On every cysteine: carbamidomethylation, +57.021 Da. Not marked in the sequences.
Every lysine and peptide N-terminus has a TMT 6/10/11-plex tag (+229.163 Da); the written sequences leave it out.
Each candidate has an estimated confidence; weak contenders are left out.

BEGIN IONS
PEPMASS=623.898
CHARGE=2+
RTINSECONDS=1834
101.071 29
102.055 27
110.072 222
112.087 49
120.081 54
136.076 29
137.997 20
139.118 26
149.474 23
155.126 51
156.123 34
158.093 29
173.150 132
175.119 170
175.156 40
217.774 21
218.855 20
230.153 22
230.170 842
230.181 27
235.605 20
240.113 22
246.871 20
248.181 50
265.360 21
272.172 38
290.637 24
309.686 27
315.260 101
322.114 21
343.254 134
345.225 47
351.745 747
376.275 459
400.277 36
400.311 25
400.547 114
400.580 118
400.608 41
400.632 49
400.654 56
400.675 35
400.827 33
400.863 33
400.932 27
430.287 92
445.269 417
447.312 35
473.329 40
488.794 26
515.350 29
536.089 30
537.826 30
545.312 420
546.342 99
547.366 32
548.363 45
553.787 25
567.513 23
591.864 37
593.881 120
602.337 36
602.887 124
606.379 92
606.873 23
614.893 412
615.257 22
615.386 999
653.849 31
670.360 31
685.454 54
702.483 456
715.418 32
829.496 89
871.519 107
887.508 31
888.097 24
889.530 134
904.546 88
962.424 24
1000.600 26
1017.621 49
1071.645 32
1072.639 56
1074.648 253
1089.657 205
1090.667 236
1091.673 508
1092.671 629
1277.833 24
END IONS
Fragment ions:
y1 +K 376.28
y4 +GIR 702.48
y4++ 351.75
y6 +SD 904.55
b1 +L 343.25
b2 +S 430.29
b3 +D 545.31
b4 +G 602.34
b5 +I 715.42
b6 +R 871.52
y2-NH3 515.35
y4-NH3 685.45
y6-NH3 887.51
a1 315.26
prec-H2O++ 614.89
prec-NH3++ 615.39
imm R-NH3 112.09
tag ion 230.17
Top hit: LSDGIRK, 85%
Intensity explained: 49% | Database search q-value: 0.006 | Protein's organism: Rattus norvegicus | Residues the ladder does not order: none

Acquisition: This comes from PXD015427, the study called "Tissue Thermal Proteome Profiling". Organism(s): Rattus norvegicus. Digestion of the proteins employed trypsin. Spectra were acquired by HCD fragmentation; the instrument was Q Exactive.